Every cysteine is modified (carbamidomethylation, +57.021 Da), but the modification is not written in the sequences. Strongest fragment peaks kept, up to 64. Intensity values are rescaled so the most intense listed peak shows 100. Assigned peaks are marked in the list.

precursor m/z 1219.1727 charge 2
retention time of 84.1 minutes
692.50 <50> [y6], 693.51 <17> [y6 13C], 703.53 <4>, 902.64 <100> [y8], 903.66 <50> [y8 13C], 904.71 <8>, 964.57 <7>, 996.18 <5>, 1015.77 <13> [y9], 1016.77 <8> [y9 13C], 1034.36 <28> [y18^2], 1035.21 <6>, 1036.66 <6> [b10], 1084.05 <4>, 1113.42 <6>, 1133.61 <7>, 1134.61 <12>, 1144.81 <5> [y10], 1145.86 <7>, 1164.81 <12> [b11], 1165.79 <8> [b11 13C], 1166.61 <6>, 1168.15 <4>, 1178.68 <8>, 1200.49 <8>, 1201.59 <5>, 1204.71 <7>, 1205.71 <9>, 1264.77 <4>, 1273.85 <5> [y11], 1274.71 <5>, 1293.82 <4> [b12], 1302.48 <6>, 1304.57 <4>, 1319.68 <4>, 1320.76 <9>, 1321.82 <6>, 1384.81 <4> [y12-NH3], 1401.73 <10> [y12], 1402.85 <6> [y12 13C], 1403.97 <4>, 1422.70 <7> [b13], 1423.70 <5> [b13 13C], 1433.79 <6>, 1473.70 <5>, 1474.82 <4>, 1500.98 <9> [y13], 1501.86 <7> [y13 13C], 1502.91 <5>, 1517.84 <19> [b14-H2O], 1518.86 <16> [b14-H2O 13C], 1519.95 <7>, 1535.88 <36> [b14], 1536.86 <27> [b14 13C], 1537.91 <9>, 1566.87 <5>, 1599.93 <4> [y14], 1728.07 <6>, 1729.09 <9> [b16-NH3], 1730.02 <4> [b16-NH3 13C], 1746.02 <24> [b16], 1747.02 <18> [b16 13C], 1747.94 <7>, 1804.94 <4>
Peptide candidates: {"GTIVPELQVVQEEIPIPSSFVR": "99%"}
Elemental formula: C111H181N27O34
Theoretical neutral mass: 2436.3264 Da
Mass error: +1.8 ppm
Intensity explained: 71%
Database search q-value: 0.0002
Protein's organism: Mus musculus
Precursor neutral mass: 2436.331 Da
Residues the ladder does not order: G1-V4, P5-Q8, P15-I16, P17-R22

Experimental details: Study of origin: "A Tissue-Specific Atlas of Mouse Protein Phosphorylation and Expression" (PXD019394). Sampled organism(s): Mus musculus. Conditions of this sample: run type: fraction series; material: brain; extract: whole proteome, in-gel tryptic digest; fraction: 2. Enzymatic digestion was performed using trypsin. Fragmentation: CID; instrument: LTQ Orbitrap. Fragment masses are of low resolution, good to about 0.5 m/z.